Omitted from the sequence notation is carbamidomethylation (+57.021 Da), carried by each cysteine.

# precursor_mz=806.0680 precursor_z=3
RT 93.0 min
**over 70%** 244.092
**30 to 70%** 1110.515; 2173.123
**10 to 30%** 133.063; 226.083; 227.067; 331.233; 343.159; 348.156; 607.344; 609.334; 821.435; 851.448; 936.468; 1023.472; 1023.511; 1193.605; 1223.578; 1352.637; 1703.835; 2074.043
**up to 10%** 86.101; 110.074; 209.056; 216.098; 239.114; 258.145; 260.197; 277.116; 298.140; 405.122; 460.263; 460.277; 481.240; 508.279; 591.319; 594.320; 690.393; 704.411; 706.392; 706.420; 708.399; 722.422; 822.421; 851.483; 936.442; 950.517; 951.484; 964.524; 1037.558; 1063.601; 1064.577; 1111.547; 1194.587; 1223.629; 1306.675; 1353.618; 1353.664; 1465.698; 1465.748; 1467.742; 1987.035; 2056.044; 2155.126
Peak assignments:
- y2 +IK, 260.197
- y3 +A, 331.233
- y4 +E, 460.277
- y5 +F, 607.344
- y6 +V, 706.420
- y7 +D, 821.435
- y8 +D, 936.468
- y9 +S, 1023.511
- y10 +S, 1110.515
- y11 +L, 1223.629
- y12 +E, 1352.637
- y13 +I, 1465.748
- y15 +HT, 1703.835
- y18 +GLL, 1987.035
- y19 +S, 2074.043
- y19^2, 1037.558
- y20 +V, 2173.123
- b2 +DQ, 244.092
- b3 +V, 343.159
- b9, 951.484
- b10 +I, 1064.577
- b11 +E, 1193.605
- b12 +L, 1306.675
- y19-18, 2056.044
- y20-18, 2155.126
- b2-18, 226.083
- b2-17, 227.067
- a2, 216.098
- internal-HT, 239.114
- internal-SGL, 258.145
- internal-FE, 277.116
- internal-FEA, 348.156
- internal-SSDD, 405.122
- internal-HTIE, 481.240
- H immonium, 110.074
Best match: DQVSGLLHTIELSSDDVFEAIK
Chance of being right: 99%
Monoisotopic mass: 2415.2169 Da; Backbone bonds with an ion: 16 of 21; From protein: Cell shape-determining protein MreB (mreB, A0A2A6WC03); Taxon: Helicobacter pylori; Residues whose order the peaks leave open: D1-Q2, G5-L7, H8-T9, I21-K22

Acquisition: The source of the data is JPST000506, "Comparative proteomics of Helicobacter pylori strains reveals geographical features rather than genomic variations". Proteolysis was carried out with trypsin.